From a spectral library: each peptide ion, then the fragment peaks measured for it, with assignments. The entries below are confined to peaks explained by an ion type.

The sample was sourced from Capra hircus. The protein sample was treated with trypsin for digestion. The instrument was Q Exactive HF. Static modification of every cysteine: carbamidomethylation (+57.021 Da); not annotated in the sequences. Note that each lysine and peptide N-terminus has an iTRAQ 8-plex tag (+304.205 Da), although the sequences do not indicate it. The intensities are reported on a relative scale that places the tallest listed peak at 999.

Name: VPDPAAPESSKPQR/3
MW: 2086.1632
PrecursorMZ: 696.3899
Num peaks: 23
169.097 373 int PA
175.119 142 y1
185.093 80 int PD-CO
213.087 325 int PD
240.135 258 int PAA
284.125 103 int DPA
310.140 80 int PDP
376.282 217 a1
381.177 162 int PDPA
383.207 79 y3-NH3
400.232 204 y3
404.277 999 b1
616.358 388 b3
616.845 360 y8++
652.366 148 y9++
736.411 281 y11++
736.911 317 y11++ 13C
1006.592 157 y6
1135.639 75 y7
1215.662 81 y8-NH3
1232.687 718 y8
1303.725 160 y9
1471.815 117 y11
Certainty: very strong

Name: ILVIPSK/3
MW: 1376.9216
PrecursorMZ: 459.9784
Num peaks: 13
157.097 101 int PS-CO
185.092 55 int PS
305.208 187 intact tag
318.204 162 y3++
390.296 106 a1
418.293 871 b1
451.314 276 y1
503.380 100 a2
531.377 999 b2
538.346 376 y2
602.451 106 a3
630.446 399 b3
635.399 325 y3
Certainty: strong